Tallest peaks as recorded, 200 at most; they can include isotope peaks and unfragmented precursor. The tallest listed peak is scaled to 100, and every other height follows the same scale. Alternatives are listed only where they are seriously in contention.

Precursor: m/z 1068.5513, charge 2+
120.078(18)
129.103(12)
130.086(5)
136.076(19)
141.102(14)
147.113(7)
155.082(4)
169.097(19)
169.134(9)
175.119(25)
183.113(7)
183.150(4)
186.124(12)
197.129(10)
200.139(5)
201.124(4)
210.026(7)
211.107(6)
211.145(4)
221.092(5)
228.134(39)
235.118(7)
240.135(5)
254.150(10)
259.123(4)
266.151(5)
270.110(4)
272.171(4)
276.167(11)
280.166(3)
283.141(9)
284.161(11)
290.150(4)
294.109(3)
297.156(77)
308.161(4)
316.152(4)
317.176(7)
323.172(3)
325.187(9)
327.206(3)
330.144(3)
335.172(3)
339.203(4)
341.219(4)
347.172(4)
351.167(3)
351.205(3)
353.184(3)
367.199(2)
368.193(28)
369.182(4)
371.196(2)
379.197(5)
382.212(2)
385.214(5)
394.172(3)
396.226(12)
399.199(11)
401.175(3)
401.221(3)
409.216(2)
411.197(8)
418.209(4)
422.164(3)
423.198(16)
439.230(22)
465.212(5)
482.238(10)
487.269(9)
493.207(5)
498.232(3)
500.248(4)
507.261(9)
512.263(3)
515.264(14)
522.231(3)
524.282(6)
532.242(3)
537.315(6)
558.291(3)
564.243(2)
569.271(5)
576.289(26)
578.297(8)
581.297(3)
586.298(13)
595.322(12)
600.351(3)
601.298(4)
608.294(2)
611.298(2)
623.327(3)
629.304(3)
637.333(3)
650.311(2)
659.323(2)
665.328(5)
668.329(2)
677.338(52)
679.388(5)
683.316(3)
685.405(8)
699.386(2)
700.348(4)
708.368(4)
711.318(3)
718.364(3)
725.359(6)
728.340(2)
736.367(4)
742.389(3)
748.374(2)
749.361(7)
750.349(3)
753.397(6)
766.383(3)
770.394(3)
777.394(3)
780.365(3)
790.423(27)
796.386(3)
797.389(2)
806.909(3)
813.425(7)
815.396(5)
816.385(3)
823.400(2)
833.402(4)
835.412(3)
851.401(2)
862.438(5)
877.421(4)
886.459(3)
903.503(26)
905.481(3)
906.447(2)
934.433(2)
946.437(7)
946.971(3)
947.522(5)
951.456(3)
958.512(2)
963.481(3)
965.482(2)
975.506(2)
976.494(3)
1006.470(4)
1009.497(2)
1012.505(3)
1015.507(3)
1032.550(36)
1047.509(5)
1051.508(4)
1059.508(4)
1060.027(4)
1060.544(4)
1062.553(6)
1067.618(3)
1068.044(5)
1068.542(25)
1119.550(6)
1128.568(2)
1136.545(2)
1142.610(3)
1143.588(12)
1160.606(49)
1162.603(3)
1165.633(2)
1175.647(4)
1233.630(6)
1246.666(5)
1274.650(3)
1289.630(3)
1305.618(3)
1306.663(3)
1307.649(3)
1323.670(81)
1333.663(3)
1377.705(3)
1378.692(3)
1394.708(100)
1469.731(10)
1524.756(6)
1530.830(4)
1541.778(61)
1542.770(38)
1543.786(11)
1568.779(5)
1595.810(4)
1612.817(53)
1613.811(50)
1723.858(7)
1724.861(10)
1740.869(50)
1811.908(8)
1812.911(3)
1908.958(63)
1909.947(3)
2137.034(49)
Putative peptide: INPAQAFAYQELITHYTR
Confidence: very high
Elemental formula: C98H146N26O28 | Backbone bonds with an ion: 16 of 17 | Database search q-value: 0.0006 | Protein's organism: Candidatus Methylomirabilis | Precursor neutral mass: 2135.088 Da | Stretches of unproven order: I1-N2
Peaks accounted for: 1394.708 y11+, 1323.670 y10+, 297.156 internal-PAQ, 1908.958 y16+, 1541.778 y12+, 1612.817 y13+, 677.338 y5+, 1740.869 y14+, 1613.811 y13+ iso1, 1160.606 y9+, 228.134 b2+, 1542.770 y12+ iso1, 1032.550 y8+, 368.193 internal-PAQA, 790.423 y6+, 576.289 y4+, 903.503 y7+, 175.119 y1+, 1068.542 precursor++, 439.230 y3+, 169.097 internal-PA, 136.076 Y immonium, 515.264 internal-ITHY, 141.102 internal-PA-CO, 586.298 internal-PAQAFA, 1143.588 y9-NH3+, 595.322 b6+, 396.226 b4+, 276.167 y2+, 1543.786 y12+ iso2, 1724.861 y14-NH3+ iso1, 507.261 b5-NH3+, 325.187 b3+, 283.141 internal-NPA, 411.197 internal-NPAQ, 1811.908 y15+, 578.297 b6-NH3+, 1723.858 y14-NH3+, 813.425 b8+, 524.282 b5+, 211.107 b2-NH3+, 1524.756 y12-NH3+, 725.359 b7-NH3+, 200.139 a2+, 379.197 b4-NH3+, 347.172 internal-QAF, 290.150 internal-AFA, 418.209 internal-AQAF, 1060.027 precursor-NH3++, 308.161 b3-NH3+, 742.389 b7+, 806.909 y13++, 1909.947 y16+ iso1, 1812.911 y15+ iso1, 353.184 internal-QEL-H2O, 976.494 b9+, 659.323 y5-H2O+, 371.196 internal-QEL

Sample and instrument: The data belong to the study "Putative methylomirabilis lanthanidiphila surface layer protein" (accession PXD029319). Sampled organism(s): Candidatus Methylomirabilis lanthanidiphila. SDS-boiled, ultracentrifuged S-layer enrichment; urea denaturation, DTT/iodoacetamide, trypsin or chymotrypsin digestion, Oasis HLB desalting; nanoLC C18 gradient, Q Exactive Plus, Top10 DDA. The sample: material: enriched S-layer patches from bioreactor enrichment culture; medium: nitrite mineral medium with methane; extract: S-layer enrichment (SDS boiling, ultracentrifugation). The digesting enzyme was trypsin.